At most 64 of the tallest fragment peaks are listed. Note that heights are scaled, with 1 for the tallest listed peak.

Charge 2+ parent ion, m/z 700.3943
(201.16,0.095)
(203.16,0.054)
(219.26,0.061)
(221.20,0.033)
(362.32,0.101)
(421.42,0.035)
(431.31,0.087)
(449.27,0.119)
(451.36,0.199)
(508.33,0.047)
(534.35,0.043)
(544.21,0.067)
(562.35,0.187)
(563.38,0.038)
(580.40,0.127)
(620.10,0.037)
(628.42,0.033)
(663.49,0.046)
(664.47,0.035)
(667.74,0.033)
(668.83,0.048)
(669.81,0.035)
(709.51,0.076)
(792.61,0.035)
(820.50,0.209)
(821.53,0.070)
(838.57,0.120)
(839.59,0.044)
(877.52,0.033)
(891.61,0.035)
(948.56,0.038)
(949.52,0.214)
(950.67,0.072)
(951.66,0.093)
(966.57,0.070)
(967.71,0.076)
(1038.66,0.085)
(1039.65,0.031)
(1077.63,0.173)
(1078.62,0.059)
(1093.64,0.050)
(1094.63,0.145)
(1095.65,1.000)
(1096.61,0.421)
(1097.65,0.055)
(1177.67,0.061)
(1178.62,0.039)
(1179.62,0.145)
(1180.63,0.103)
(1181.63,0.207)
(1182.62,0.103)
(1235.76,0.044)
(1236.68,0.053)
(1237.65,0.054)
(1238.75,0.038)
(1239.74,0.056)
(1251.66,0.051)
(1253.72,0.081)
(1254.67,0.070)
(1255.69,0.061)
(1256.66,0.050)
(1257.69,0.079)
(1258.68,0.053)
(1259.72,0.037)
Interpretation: [+304.2054]-GSLEEEK[+304.2054]
Posterior probability: 99%
Close rivals: n/a
Chemical formula: C46[13C]14H102N14[15N]2O21; Explained intensity: 31%; Backbone bonds with an ion: 6 of 6; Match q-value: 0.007; Source protein: Nuclear mitotic apparatus protein 1 (Numa1, F1LW91); Measured neutral mass: 1398.774 Da; Stretches of unproven order: none
What each peak is:
(201.16,0.095) [unassigned]
(203.16,0.054) [unassigned]
(219.26,0.061) [unassigned]
(221.20,0.033) [unassigned]
(362.32,0.101) [b1]
(421.42,0.035) [a2]
(431.31,0.087) [b2-H2O]
(449.27,0.119) [b2]
(451.36,0.199) [y1]
(508.33,0.047) [unassigned]
(534.35,0.043) [a3]
(544.21,0.067) [unassigned]
(562.35,0.187) [b3]
(563.38,0.038) [unassigned]
(580.40,0.127) [y2]
(620.10,0.037) [unassigned]
(628.42,0.033) [unassigned]
(663.49,0.046) [a4]
(664.47,0.035) [unassigned]
(667.74,0.033) [unassigned]
(668.83,0.048) [unassigned]
(669.81,0.035) [unassigned]
(709.51,0.076) [y3]
(792.61,0.035) [unassigned]
(820.50,0.209) [b5]
(821.53,0.070) [unassigned]
(838.57,0.120) [y4]
(839.59,0.044) [y4 13C]
(877.52,0.033) [unassigned]
(891.61,0.035) [unassigned]
(948.56,0.038) [unassigned]
(949.52,0.214) [b6]
(950.67,0.072) [b6 13C]
(951.66,0.093) [y5]
(966.57,0.070) [unassigned]
(967.71,0.076) [unassigned]
(1038.66,0.085) [y6]
(1039.65,0.031) [y6 13C]
(1077.63,0.173) [unassigned]
(1078.62,0.059) [unassigned]
(1093.64,0.050) [unassigned]
(1094.63,0.145) [unassigned]
(1095.65,1.000) [unassigned]
(1096.61,0.421) [unassigned]
(1097.65,0.055) [unassigned]
(1177.67,0.061) [unassigned]
(1178.62,0.039) [unassigned]
(1179.62,0.145) [unassigned]
(1180.63,0.103) [unassigned]
(1181.63,0.207) [unassigned]
(1182.62,0.103) [unassigned]
(1235.76,0.044) [unassigned]
(1236.68,0.053) [unassigned]
(1237.65,0.054) [unassigned]
(1238.75,0.038) [unassigned]
(1239.74,0.056) [unassigned]
(1251.66,0.051) [unassigned]
(1253.72,0.081) [unassigned]
(1254.67,0.070) [unassigned]
(1255.69,0.061) [unassigned]
(1256.66,0.050) [unassigned]
(1257.69,0.079) [unassigned]
(1258.68,0.053) [unassigned]
(1259.72,0.037) [unassigned]

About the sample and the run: The sample was obtained from Rattus rattus. Conditions of this sample: material: INS-1E insulinoma cells; strain: INS-1E. Proteolytic enzyme: trypsin. The measurements used LTQ Orbitrap Velos as the mass spectrometer and CID for fragmentation. Fragment m/z values are accurate only to about 0.5.